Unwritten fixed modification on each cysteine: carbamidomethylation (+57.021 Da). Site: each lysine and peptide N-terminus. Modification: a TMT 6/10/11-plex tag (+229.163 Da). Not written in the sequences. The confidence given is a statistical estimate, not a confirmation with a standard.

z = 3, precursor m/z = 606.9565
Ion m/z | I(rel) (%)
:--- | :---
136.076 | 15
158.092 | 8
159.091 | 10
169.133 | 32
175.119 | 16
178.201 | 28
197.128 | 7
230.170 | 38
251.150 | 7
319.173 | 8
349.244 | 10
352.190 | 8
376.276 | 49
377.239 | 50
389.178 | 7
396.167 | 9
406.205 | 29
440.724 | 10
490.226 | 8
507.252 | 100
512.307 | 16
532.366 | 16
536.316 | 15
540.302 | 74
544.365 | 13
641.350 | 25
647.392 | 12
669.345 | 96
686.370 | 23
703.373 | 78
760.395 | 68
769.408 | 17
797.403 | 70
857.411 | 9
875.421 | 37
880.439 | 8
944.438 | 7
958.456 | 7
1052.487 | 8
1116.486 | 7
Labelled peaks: 175.119 = y1+, 319.173 = y3+, 406.205 = y4+, 507.252 = y5+, 703.373 = y7+, 352.190 = y7++, 760.395 = y8+, 875.421 = y9+, 377.239 = b1+, 540.302 = b2+, 669.345 = b3+, 797.403 = b4+, 944.438 = b5+, 1116.486 = b7+, 158.092 = y1-NH3+, 389.178 = y4-NH3+, 490.226 = y5-NH3+, 857.411 = y9-H2O+, 958.456 = y10-CH4SO+, 880.439 = b5-CH4SO+, 1052.487 = b7-CH4SO+, 349.244 = a1+, 512.307 = a2+, 641.350 = a3+, 769.408 = a4+, 169.133 = internal PV-CO, 197.128 = internal PV, 136.076 = Y immonium, 230.170 = whole tag
Hits:
  FYEQM[Oxidation]N[Deamidated]GPVTSGSR, secure, 99%
Formula: C75[13C]4H120N19[15N]O27S
Calculated monoisotopic mass: 1817.8457 Da
Mass error: +1.1 ppm
Intensity explained: 82%
Species: Mus musculus
Observed mass: 1817.848 Da

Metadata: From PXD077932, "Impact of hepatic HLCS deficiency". Species: Mus musculus. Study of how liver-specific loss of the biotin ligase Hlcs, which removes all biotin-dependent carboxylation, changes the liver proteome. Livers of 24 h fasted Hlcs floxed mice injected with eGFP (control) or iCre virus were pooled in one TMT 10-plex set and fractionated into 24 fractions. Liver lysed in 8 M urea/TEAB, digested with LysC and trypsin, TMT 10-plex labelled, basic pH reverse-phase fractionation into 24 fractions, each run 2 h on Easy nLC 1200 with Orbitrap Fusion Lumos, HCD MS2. Experimental condition: run type: fraction series; material: liver; genotype: Hlcs floxed; time: 24 h fasted; tmt mix: eGFP-injected control and iCre-injected Hlcs liver knockout; fraction: 18. The sample was digested using trypsin. Peptides were fragmented with HCD and the spectra were recorded on Orbitrap Fusion Lumos.